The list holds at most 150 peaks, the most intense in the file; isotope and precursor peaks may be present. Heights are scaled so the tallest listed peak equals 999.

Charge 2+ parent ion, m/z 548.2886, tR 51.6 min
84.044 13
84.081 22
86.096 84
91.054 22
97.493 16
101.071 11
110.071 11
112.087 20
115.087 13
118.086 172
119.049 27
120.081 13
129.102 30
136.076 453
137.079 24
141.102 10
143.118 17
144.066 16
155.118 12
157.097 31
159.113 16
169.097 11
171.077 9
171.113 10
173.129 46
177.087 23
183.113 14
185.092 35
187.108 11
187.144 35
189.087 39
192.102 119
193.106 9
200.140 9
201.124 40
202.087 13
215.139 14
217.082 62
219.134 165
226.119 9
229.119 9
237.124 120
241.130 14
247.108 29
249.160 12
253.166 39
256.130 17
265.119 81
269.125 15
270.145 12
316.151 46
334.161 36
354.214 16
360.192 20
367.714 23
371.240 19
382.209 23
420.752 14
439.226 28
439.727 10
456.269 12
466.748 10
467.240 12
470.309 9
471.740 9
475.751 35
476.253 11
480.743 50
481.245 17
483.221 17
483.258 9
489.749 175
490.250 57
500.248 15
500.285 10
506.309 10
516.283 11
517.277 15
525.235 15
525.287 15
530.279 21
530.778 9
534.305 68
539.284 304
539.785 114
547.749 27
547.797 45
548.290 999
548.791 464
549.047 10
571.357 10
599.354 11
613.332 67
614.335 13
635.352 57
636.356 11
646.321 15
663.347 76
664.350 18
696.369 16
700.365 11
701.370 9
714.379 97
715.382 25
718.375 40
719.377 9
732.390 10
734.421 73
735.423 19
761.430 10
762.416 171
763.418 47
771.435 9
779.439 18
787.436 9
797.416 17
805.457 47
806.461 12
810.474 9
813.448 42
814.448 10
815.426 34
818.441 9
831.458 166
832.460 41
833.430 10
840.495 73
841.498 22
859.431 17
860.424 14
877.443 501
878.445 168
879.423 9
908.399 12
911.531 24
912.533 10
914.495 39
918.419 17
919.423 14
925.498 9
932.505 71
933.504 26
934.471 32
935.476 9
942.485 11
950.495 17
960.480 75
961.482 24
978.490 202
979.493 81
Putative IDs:
1. YTLREVDTV | very strong
PTMs: none | Elemental formula: C48H78N12O17 | Calculated mass: 1094.5608 Da | Precursor mass error: +1.7 ppm | Explained intensity: 77% | Protein match: Oxidized purine nucleoside triphosphate hydrolase (NUDT1, P36639) | Protein positions: 148-156 | Observed mass: 1094.563 Da | Order not fixed by the main ion series: none
Interpreted peaks: y1 118.086 | y2 219.134 | y3 334.161 | y6 718.375 | y7 831.458 | y8 932.505 | b2 265.119 | b4 534.305 | b5 663.347 | b6 762.416 | b7 877.443 | b7(2+) 439.226 | b8 978.490 | b8(2+) 489.749 | y2-H2O 201.124 | y3-H2O 316.151 | y6-H2O 700.365 | y7-H2O 813.448 | y8-H2O 914.495 | b2-H2O 247.108 | b3-H2O 360.192 | b4-NH3 517.277 | b5-NH3 646.321 | b7-H2O 859.431 | b7-NH3 860.424 | b8-H2O 960.480 | b8-H2O(2+) 480.743 | a2 237.124 | a4 506.309 | a5 635.352 | a6 734.421 | a8 950.495 | precursor-H2O(2+) 539.284 | precursor(2+) 548.290 | internal-TL-CO 187.144 | internal-DT-CO 189.087 | internal-TL 215.139 | internal-DT 217.082 | internal-EV 229.119 | internal-TLR 371.240 | internal-REVD 500.248 | internal-TLRE 500.285 | immonium E-H2O 84.044 | immonium L/I 86.096 | immonium R-NH3 112.087 | immonium Y 136.076 | immonium Y+i 137.079 | b7(2+)+i 439.727 | b8-H2O(2+)+i 481.245 | b8(2+)+i 490.250 | precursor-H2O(2+)+i 539.785 | precursor(2+)+i 548.791 | a5+i 636.356 | b5+i 664.350 | y6-H2O+i 701.370 | y6+i 719.377 | a6+i 735.423 | b6+i 763.418 | y7-H2O+i 814.448 | y7+i 832.460 | b7+i 878.445 | y8+i 933.504 | b8-H2O+i 961.482 | b8+i 979.493

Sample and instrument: Source species: Homo sapiens. Conditions of this sample: run type: fraction series; strain: SK-N-MC expressing HLA-A*02:01; material: cells; health: Ewing sarcoma; treatment: interferon gamma; dose: 100 IU/mL; time: 24 h; extract: HLA class I peptides (bb7.2 immunoprecipitation); fraction: 7. The peptides were not produced by a protease digestion step. Fragment spectra were generated by HCD and measured on Orbitrap Fusion.